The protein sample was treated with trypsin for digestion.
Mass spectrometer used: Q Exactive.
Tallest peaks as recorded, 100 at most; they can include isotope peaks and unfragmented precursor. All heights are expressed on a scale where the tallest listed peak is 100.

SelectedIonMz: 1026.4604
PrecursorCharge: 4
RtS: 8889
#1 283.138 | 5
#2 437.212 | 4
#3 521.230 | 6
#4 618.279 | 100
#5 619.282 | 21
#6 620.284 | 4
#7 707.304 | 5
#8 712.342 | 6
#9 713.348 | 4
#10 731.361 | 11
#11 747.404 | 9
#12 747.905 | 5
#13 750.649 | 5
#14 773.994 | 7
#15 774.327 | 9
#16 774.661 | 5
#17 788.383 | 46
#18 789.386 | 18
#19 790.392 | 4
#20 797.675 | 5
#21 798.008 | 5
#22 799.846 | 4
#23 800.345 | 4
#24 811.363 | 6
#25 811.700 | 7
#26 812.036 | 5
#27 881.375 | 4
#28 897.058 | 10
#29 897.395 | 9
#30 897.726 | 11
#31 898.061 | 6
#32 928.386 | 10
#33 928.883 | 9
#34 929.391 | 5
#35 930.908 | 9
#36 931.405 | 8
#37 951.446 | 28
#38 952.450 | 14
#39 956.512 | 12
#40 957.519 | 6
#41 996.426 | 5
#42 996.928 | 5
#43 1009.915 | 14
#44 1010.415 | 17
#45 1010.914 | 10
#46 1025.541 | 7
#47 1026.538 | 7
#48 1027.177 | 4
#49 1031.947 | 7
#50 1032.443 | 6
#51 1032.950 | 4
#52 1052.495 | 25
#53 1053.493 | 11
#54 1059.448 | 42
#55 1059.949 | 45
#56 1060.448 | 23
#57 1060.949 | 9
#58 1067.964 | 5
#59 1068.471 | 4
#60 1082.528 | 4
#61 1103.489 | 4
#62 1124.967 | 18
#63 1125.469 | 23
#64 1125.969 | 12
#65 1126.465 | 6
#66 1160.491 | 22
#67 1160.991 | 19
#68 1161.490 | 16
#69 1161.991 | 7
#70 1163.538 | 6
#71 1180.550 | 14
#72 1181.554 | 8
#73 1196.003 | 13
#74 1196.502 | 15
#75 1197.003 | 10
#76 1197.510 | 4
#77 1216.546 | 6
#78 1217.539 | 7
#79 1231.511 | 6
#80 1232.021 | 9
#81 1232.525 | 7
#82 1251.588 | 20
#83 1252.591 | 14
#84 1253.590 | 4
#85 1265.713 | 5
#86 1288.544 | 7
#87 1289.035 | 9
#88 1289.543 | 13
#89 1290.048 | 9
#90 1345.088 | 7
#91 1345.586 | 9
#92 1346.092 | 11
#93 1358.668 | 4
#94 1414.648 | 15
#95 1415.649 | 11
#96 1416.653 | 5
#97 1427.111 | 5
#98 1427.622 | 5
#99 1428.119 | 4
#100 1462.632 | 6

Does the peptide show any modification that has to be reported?
Yes, as follows: carbamidomethylation on C1.

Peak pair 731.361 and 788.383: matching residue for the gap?
The separation is 57.022, consistent with glycine (G) at residue mass 57.021.

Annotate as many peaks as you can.
y(5) (521.23), y(6) (618.28), y(7) (731.36), y(8) (788.38), y(9) (951.45), y(10) (1052.50), y(11) (1180.55), y(12) (1251.59), y(13) (1414.65), b(8) (928.39), b(17)(2+) (1009.92), b(18)(2+) (1059.45), b(19)(2+) (1124.97), b(20)(2+) (1160.49), b(20)(3+) (773.99), b(21)(2+) (1196.00), b(21)(3+) (797.68), b(22)(2+) (1231.51), b(23)(2+) (1288.54), b(24)(2+) (1345.09), b(24)(3+) (897.06), int. HALD (437.21), y(6) isotope (619.28), y(6) 2nd isotope (620.28), b(20)(3+) isotope (774.33), b(20)(3+) 2nd isotope (774.66), y(8) isotope (789.39), y(8) 2nd isotope (790.39), b(21)(3+) isotope (798.01), b(24)(3+) isotope (897.40), b(24)(3+) 2nd isotope (897.73), b(24)(3+) 3rd isotope (898.06), b(8) isotope (929.39), y(9) isotope (952.45), b(17)(2+) isotope (1010.42), b(17)(2+) 2nd isotope (1010.91), y(10) isotope (1053.49), b(18)(2+) isotope (1059.95), b(18)(2+) 2nd isotope (1060.45), b(18)(2+) 3rd isotope (1060.95), b(19)(2+) isotope (1125.47), b(19)(2+) 2nd isotope (1125.97), b(19)(2+) 3rd isotope (1126.47), b(20)(2+) isotope (1160.99), b(20)(2+) 2nd isotope (1161.49), b(20)(2+) 3rd isotope (1161.99), y(11) isotope (1181.55), b(21)(2+) isotope (1196.50), b(21)(2+) 2nd isotope (1197.00), b(21)(2+) 3rd isotope (1197.51), b(22)(2+) isotope (1232.02), b(22)(2+) 2nd isotope (1232.53), y(12) isotope (1252.59), y(12) 2nd isotope (1253.59), b(23)(2+) isotope (1289.04), b(23)(2+) 2nd isotope (1289.54), b(23)(2+) 3rd isotope (1290.05), b(24)(2+) isotope (1345.59), b(24)(2+) 2nd isotope (1346.09), y(13) isotope (1415.65), y(13) 2nd isotope (1416.65)

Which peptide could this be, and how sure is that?
C[Carbamidomethyl]PHALDFSTSNELHMDYVMAAANLYAQTYGLPGSSDR
Assignment confidence: near certain, 99%

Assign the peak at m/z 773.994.
The signal at m/z 773.994 corresponds to b(20)(3+), namely the first 20 residues (CPHALDFSTSNELHMDYVMA), charge 3+.

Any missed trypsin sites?
The peptide contains none.

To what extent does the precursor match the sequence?
Against the calculated m/z of 1026.4647, the error is -4.2 ppm.